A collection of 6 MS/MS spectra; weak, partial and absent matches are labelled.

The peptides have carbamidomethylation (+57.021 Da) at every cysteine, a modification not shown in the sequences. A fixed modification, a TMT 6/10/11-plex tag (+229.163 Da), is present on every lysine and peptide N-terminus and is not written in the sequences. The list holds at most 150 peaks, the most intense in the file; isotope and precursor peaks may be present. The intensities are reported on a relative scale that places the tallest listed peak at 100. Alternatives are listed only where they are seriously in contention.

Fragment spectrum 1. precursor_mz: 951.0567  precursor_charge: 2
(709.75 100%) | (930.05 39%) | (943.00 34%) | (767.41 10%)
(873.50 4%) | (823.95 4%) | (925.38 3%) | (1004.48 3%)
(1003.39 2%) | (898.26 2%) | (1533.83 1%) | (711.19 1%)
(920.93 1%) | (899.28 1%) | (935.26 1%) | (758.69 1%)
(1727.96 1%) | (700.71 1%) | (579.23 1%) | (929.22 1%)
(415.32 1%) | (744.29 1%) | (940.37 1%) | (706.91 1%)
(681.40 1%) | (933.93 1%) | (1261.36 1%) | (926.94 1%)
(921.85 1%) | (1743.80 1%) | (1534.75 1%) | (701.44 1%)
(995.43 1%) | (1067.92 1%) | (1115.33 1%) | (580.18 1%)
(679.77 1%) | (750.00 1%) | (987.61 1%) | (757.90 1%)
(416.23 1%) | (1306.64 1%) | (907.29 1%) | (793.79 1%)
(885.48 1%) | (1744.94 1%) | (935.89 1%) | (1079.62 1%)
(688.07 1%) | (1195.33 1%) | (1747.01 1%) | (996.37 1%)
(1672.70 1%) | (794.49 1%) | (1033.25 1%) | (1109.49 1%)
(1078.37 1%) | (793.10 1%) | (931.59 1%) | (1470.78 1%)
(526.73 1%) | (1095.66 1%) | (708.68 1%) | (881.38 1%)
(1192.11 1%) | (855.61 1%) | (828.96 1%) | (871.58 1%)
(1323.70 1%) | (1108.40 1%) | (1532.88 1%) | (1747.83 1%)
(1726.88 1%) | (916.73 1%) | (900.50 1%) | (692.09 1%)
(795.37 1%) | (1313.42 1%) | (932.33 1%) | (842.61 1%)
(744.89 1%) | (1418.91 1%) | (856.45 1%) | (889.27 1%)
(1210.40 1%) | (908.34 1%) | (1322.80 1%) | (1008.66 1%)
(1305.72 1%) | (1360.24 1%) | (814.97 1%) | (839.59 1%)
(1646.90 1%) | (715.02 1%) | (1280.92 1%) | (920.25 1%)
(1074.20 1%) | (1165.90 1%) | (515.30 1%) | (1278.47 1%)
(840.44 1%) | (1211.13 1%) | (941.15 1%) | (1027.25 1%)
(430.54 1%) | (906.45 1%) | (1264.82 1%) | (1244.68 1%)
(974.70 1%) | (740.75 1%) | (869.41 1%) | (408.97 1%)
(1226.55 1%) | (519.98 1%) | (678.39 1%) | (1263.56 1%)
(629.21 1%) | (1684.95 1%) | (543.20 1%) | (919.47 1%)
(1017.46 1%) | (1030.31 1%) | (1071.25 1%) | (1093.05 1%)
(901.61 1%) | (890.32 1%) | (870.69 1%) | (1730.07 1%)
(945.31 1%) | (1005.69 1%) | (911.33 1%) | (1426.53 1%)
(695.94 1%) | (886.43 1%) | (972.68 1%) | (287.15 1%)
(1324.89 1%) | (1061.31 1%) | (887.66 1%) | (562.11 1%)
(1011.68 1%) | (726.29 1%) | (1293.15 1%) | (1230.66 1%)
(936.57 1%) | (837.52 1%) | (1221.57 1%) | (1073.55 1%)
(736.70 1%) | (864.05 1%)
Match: no peptide assigned

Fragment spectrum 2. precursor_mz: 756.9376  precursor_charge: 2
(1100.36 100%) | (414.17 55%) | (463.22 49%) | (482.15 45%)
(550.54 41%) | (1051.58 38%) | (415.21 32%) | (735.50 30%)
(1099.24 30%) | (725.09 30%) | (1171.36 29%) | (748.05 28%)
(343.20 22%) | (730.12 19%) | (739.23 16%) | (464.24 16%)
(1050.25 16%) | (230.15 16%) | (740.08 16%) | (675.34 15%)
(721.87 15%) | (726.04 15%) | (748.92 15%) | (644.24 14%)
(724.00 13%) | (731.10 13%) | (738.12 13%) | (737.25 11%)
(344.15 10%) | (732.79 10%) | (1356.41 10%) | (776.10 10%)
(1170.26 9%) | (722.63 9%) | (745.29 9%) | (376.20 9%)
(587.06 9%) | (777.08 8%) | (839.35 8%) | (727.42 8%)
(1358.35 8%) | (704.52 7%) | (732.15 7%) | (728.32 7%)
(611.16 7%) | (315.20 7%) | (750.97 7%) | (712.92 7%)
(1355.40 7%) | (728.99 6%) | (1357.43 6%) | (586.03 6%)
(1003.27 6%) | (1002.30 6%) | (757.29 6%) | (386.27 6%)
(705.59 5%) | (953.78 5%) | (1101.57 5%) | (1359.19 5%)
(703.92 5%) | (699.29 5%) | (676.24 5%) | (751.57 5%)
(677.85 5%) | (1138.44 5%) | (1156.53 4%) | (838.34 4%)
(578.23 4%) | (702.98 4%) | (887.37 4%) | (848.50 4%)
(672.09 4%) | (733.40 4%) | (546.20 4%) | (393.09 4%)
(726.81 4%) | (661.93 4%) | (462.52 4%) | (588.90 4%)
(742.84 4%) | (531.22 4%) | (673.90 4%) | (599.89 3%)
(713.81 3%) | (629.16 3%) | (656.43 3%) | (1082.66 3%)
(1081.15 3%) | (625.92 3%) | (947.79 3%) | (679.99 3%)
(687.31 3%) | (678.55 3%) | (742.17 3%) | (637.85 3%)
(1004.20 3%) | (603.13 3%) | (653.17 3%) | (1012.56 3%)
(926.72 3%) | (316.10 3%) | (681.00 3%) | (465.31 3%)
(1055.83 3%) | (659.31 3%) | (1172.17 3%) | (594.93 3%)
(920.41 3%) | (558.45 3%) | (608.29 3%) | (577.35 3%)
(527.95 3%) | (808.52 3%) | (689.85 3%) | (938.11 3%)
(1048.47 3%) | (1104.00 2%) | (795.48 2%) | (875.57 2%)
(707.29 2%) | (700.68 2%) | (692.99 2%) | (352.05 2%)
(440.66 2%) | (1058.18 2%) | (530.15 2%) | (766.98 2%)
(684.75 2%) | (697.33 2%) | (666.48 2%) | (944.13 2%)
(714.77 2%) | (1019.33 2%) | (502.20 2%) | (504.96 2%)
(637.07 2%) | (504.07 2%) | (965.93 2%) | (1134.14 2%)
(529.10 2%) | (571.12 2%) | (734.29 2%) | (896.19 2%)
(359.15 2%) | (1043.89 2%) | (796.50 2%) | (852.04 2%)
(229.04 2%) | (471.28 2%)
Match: IAPPETPDSK [0.85] or other [0.15]
Precursor mass error: +0.4 ppm | Stretches of unproven order: none
Fragment assignments:
| m/z | ion |
|---|---|
| 315.20 | a1 |
| 343.20 | b1 |
| 359.15 | y1-NH3 |
| 376.20 | y1 |
| 386.27 | a2 |
| 414.17 | b2 |
| 463.22 | y2 |
| 464.24 | y2 13C |
| 550.54 | y8++ |
| 578.23 | y3 |
| 608.29 | b4 |
| 675.34 | y4 |
| 676.24 | y4 13C |
| 737.25 | b5 |
| 748.05 | parent-H2O++ |
| 838.34 | b6 |
| 887.37 | y6-H2O |

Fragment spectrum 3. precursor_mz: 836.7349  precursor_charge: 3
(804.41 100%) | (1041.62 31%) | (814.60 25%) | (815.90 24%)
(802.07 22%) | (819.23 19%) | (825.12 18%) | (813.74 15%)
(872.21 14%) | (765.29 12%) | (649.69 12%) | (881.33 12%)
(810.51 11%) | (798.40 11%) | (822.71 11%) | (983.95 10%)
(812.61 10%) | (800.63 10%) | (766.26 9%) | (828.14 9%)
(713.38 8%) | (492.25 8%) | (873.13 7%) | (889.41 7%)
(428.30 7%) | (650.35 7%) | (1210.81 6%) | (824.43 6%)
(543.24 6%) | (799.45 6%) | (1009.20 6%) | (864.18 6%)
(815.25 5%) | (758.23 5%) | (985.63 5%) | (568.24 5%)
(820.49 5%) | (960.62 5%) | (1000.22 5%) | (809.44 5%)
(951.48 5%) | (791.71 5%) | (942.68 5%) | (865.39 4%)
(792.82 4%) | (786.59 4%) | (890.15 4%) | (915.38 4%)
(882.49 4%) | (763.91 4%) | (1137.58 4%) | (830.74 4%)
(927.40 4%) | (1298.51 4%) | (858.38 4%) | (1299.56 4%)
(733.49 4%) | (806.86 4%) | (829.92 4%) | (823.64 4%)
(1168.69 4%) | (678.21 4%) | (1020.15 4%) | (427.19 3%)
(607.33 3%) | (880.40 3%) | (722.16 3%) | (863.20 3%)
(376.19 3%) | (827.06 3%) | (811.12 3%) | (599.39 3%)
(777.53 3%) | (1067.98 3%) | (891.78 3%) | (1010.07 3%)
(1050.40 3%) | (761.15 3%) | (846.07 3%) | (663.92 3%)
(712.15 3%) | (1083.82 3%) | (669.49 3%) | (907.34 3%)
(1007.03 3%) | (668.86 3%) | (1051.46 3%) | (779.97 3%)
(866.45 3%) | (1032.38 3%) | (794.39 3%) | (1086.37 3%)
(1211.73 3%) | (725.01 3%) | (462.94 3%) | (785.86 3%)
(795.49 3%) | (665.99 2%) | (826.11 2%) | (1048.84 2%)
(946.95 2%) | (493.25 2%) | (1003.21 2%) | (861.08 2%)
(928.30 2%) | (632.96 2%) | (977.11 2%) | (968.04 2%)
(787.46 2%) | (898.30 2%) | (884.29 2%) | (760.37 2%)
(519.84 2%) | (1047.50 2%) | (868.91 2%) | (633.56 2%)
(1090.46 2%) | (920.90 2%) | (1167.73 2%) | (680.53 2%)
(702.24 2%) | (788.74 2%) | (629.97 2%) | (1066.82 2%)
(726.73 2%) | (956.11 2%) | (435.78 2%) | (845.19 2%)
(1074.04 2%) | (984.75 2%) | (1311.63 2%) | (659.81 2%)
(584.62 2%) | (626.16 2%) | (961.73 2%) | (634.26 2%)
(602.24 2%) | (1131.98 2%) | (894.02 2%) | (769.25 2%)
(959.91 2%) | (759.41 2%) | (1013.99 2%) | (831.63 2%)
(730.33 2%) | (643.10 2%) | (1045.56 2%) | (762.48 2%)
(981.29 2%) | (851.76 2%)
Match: RLS(ph)GSNLCSSSWVSADGFLR [0.40] or RLSGS(ph)NLCSSSWVSADGFLR [0.20] or RLSGSNLCSS(ph)SWVSADGFLR [0.10] or RLSGSNLCS(ph)SSWVSADGFLR [0.05] or other [0.25]
Same sequence; the site is what is uncertain.
Fragment assignments, assuming the first:
| m/z | ion |
|---|---|
| 492.25 | y4 |
| 493.25 | y4 13C |
| 607.33 | y5 |
| 765.29 | y7 |
| 804.41 | parent-H3PO4+++ |
| 810.51 | b5 |
| 813.74 | b12-H2O++ |
| 822.71 | b12++ |
| 872.21 | b13++ |
| 1137.58 | y10 |
| 1311.63 | y12 |

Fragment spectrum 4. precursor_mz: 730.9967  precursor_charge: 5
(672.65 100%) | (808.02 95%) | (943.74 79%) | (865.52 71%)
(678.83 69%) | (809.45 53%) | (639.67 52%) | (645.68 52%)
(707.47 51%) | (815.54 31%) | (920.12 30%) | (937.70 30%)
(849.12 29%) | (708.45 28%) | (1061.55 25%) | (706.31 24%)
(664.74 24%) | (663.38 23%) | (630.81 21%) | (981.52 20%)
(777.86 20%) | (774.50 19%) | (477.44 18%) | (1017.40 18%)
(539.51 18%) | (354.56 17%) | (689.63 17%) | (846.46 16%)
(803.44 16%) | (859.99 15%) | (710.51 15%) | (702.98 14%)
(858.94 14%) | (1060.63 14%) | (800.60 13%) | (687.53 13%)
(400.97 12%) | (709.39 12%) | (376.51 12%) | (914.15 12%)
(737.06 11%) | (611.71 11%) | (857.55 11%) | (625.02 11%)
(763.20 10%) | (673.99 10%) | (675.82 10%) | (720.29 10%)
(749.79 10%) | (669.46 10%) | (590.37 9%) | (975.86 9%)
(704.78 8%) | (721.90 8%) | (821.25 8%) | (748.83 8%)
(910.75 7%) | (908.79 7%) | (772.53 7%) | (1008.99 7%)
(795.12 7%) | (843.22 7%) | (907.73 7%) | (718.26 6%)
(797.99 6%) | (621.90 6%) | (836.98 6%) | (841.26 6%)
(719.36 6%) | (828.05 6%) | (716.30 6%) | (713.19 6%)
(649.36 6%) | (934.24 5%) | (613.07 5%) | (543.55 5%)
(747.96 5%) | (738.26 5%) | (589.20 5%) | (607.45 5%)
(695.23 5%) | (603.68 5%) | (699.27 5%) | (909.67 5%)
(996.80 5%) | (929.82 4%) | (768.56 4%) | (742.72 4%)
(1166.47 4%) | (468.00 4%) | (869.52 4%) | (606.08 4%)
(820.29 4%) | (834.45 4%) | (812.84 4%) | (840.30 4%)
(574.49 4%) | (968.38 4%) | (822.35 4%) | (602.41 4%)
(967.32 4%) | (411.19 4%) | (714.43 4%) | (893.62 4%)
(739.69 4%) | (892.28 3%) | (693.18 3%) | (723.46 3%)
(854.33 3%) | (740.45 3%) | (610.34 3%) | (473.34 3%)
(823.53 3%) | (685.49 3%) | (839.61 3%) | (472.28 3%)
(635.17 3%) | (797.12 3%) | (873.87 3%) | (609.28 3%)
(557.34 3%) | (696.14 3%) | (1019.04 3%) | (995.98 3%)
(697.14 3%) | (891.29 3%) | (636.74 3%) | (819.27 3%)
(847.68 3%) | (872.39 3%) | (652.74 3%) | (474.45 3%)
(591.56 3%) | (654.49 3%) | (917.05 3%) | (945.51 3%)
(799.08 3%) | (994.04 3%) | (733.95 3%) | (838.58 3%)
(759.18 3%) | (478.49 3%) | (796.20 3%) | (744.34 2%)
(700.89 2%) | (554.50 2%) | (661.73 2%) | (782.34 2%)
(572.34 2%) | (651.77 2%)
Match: no confident match

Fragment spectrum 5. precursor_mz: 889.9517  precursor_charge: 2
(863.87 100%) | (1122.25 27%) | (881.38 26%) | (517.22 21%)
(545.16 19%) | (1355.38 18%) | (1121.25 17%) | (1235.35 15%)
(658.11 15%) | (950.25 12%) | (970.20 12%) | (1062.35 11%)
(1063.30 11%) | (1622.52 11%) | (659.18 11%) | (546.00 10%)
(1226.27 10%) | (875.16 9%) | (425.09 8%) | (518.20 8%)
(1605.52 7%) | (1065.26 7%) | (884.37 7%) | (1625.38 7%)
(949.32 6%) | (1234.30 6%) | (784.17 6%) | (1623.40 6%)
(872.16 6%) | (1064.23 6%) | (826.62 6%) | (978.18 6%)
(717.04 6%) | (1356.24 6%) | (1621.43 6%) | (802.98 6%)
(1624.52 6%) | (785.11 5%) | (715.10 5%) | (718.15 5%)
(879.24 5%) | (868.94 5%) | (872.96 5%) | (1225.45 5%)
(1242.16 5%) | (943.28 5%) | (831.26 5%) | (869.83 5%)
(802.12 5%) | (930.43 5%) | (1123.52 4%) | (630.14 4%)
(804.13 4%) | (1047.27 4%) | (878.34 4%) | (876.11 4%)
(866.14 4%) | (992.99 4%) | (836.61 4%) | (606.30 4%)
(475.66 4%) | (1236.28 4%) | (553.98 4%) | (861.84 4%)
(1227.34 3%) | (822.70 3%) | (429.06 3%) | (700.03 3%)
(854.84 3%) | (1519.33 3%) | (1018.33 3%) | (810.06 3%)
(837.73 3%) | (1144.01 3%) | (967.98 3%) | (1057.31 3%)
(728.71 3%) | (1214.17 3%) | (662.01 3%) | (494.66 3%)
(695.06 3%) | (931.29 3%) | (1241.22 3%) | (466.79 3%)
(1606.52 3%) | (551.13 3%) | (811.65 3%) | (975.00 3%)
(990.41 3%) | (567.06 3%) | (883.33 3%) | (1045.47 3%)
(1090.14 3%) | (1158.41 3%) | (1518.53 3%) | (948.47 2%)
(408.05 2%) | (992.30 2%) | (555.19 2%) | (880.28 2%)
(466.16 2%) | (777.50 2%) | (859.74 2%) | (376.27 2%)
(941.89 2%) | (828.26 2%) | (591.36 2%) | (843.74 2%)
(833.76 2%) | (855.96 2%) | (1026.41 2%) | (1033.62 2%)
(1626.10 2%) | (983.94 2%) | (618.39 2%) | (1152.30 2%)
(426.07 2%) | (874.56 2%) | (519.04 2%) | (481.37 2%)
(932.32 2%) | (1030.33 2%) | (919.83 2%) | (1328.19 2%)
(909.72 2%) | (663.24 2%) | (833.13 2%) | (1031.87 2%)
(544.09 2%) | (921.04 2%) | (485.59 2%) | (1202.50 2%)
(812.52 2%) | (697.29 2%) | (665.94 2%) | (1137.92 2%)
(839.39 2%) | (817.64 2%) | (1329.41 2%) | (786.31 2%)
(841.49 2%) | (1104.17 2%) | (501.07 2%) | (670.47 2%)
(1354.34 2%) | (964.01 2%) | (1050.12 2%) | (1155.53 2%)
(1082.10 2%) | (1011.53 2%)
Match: unidentified

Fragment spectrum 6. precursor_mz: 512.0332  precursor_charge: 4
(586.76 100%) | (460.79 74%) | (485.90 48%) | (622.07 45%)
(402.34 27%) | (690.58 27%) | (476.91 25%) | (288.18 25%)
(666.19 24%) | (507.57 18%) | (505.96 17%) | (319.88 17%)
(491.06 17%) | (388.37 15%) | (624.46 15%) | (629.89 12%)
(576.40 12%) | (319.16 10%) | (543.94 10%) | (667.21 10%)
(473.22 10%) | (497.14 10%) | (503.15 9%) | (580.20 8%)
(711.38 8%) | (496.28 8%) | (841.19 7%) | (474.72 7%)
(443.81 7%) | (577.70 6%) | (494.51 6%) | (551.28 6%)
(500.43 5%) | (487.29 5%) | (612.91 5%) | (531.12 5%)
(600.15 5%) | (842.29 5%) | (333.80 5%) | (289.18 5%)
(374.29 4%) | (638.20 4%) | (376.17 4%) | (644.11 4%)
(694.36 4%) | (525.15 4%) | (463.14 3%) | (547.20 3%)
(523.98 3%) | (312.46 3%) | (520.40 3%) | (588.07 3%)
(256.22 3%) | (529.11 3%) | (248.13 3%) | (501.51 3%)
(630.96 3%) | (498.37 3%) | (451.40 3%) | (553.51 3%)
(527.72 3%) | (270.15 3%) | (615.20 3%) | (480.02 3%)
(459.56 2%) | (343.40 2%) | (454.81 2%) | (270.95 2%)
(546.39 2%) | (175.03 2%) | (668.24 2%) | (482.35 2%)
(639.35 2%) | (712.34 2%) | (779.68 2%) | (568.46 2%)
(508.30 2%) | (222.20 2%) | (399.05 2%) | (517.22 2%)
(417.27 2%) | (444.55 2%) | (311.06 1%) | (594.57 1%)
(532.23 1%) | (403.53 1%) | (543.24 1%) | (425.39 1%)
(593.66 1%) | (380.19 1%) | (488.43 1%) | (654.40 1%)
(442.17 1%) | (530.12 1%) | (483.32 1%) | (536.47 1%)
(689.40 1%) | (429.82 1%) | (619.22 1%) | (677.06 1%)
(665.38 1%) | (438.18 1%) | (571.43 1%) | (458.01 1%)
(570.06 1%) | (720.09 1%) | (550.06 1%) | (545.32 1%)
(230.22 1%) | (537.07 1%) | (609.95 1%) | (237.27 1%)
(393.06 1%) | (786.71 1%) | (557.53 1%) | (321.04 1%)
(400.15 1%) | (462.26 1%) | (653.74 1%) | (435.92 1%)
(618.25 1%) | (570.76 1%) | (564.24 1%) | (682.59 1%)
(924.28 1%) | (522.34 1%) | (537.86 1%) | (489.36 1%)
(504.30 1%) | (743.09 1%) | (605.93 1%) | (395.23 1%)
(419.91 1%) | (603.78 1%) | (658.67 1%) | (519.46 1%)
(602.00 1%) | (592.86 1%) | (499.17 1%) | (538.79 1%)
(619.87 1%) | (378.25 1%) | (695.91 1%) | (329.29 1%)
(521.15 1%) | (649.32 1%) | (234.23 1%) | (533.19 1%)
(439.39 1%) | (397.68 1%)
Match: no reliable match

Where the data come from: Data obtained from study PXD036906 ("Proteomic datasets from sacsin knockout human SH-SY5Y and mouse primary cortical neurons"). Material from Mus musculus was analysed. Digest: trypsin. Tandem mass spectra were obtained by CID. Fragment tolerance: 0.5 m/z.